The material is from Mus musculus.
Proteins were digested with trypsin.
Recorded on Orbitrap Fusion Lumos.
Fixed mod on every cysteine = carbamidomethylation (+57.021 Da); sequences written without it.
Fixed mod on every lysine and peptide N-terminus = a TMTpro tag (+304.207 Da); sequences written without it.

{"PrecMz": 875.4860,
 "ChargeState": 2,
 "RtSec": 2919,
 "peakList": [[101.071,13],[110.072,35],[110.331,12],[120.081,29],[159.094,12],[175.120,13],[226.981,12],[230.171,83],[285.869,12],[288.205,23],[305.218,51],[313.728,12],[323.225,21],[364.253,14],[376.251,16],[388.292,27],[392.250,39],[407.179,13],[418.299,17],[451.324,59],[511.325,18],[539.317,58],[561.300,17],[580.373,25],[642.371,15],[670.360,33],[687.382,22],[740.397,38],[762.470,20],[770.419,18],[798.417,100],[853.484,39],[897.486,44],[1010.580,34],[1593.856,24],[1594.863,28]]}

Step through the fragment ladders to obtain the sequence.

At charge 2+, a precursor m/z of 875.4860 gives a neutral mass of 1748.957 Da.

We read the y series from the C-terminus, starting from water plus a proton (19.018):
y1 451.324: +432.306 = K(+304.21)
y2 580.373: +129.049 = E
y3 740.397: +160.024 = C(+57.02)
y4 853.484: +113.087 = L/I
Delta mass, final y ion to intact peptide (MH+): 896.48 = a gap of unknown composition

Series: b; read from: N-terminus; start: a proton (1.007):
b1 392.250: +391.243 = S with the terminal +304.21
b2 539.317: +147.067 = F
b3 670.360: +131.043 = M
b4 798.417: +128.057 = Q
b5 897.486: +99.069 = V
b6 1010.580: +113.094 = L/I
Difference between MH+ less water and the last b ion: 721.37 = a gap of unknown composition

The peptide that matches is SFMQVLCEK, with a calculated mass of 1748.945 Da. The steps do not tell L from I, so the letters chosen there are not shown by the ladders.

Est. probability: 0.99
Assignments: y1 (451.324), y2 (580.373), y3 (740.397), y4 (853.484), b1 (392.250), b2 (539.317), b3 (670.360), b4 (798.417), b5 (897.486), b6 (1010.580), a1 (364.253), a2 (511.325), a3 (642.371), FMQ internal (407.179), Imm-Q (101.071), Imm-F (120.081), cleaved tag (305.218)